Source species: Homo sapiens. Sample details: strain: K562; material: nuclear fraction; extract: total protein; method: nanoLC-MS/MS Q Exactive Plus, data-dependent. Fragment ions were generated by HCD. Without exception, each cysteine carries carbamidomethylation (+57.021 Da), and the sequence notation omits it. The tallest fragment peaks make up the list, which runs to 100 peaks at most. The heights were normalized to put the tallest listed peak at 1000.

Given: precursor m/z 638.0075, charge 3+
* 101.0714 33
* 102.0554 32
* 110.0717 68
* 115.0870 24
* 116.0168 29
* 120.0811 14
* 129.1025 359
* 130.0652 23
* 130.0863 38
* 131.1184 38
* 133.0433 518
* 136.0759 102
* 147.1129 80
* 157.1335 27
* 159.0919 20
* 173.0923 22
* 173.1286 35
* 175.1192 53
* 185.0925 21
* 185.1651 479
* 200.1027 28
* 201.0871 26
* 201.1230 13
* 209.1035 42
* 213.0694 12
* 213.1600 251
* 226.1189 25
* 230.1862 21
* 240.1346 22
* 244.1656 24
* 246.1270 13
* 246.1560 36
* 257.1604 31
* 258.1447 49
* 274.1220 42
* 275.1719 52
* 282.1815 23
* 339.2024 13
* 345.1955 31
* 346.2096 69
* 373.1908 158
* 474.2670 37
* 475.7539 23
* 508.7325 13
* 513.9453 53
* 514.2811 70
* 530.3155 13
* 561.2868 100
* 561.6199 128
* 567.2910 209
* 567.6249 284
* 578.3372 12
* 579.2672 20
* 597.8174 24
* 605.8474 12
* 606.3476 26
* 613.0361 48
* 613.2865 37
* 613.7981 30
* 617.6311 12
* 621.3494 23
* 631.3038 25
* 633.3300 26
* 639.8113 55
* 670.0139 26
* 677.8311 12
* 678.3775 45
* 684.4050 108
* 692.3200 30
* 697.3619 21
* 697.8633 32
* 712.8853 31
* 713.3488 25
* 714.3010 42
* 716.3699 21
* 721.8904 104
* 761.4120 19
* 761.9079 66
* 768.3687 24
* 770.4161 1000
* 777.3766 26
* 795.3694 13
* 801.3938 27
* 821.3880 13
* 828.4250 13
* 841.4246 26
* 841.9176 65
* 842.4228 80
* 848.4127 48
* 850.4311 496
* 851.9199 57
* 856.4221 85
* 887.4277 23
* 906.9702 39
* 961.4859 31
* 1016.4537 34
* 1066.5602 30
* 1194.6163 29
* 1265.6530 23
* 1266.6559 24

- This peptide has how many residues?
  17 residues in total.

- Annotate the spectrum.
  m/z 147.1129: y1 +K
m/z 275.1719: y2 +Q
m/z 346.2096: y3 +A
m/z 474.2670: y4 +Q
m/z 684.4050: y6 +PL
m/z 621.3494: y11^2
m/z 678.3775: y12^2 +N
m/z 721.8904: y13^2 +S
m/z 770.4161: y14^2 +P
m/z 513.9453: y14^3
m/z 850.4311: y15^2 +C
m/z 567.2910: y15^3
m/z 906.9702: y16^2 +L
m/z 213.1600: b2 +VL
m/z 373.1908: b3 +C
m/z 129.1025: y1-18
m/z 130.0863: y1-17
m/z 257.1604: y2-18
m/z 258.1447: y2-17
m/z 712.8853: y13-18^2
m/z 761.4120: y14-18^2
m/z 761.9079: y14-17^2
m/z 841.4246: y15-18^2
m/z 841.9176: y15-17^2
m/z 185.1651: a2
m/z 345.1955: a3
m/z 185.0925: int(PS)
m/z 200.1027: int(QA)
m/z 246.1270: int(LC-28)
m/z 274.1220: int(LC)
m/z 339.2024: int(PLQ)
m/z 101.0714: Imm-Q
m/z 133.0433: Imm-C(cam)
m/z 514.2811: y14^3 iso1
m/z 567.6249: y15^3 iso1
m/z 842.4228: y15-17^2 iso1

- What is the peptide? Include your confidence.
  1) VLCPSNSSQRVPLQAQK (99%)